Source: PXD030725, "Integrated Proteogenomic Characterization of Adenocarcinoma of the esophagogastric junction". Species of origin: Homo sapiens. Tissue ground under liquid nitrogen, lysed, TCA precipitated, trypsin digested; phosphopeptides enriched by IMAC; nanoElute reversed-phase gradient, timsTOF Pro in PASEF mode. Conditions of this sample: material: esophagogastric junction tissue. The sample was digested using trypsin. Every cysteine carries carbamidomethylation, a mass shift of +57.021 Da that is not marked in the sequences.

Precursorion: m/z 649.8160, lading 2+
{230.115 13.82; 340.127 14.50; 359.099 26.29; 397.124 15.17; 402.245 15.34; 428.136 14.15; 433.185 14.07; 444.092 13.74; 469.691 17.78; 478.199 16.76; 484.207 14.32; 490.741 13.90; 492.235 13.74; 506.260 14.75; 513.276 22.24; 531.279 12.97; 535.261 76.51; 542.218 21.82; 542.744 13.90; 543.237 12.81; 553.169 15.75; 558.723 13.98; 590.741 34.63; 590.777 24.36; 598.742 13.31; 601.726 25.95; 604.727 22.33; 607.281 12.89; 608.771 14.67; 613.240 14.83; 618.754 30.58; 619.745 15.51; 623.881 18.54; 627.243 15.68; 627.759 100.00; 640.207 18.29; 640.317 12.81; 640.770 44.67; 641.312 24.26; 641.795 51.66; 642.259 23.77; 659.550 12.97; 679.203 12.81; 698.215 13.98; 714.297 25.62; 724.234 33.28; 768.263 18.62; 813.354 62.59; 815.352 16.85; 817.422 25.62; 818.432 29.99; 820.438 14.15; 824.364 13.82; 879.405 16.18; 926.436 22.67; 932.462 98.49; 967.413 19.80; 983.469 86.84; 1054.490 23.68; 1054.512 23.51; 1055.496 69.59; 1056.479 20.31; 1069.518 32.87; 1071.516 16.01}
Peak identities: 817.422 (y7+) | 932.462 (y8+ +N(+0.98)) | 1069.518 (y9+ +H) | 535.261 (y9++) | 230.115 (b2+ +TQ) | 590.777 (y10-NH3++) | 641.312 (parent-NH3++)
Best candidate: TQHN(+0.98)GMNNIIR (confidence 30%)
Neutral mass: 1297.617 Da